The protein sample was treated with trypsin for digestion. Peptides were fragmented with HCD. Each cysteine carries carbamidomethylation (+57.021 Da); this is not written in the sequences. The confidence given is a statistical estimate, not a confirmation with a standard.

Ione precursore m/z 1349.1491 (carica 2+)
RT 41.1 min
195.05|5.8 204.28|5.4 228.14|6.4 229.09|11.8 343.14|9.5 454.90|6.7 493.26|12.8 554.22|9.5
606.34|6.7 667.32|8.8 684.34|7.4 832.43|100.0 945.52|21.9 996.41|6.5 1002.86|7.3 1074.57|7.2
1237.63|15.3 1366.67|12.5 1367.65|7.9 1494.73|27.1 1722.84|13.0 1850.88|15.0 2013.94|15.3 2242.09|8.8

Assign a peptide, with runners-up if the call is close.
NNNLDLYENIQEYEIPELGNFR, high

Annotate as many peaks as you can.
NL internal (228.14), b2+ (229.09), b3+ (343.14), y4+ (493.26), b5-NH3+ (554.22), y5+ (606.34), y7+ (832.43), y8+ (945.52), y9+ (1074.57), y10+ (1237.63), y11+ (1366.67), y12+ (1494.73), y15+ (1850.88), y16+ (2013.94), y18+ (2242.09)

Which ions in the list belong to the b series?
b2 and b3.

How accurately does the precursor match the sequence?
The m/z should be 1349.1432 in theory, so the error is +4.4 ppm.

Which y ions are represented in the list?
y4, y5, y7, y8, y9, y10, y11, y12, y15, y16 and y18.

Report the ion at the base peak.
m/z 832.43 is y7+: the last 7 residues (PELGNFR), charge 1+.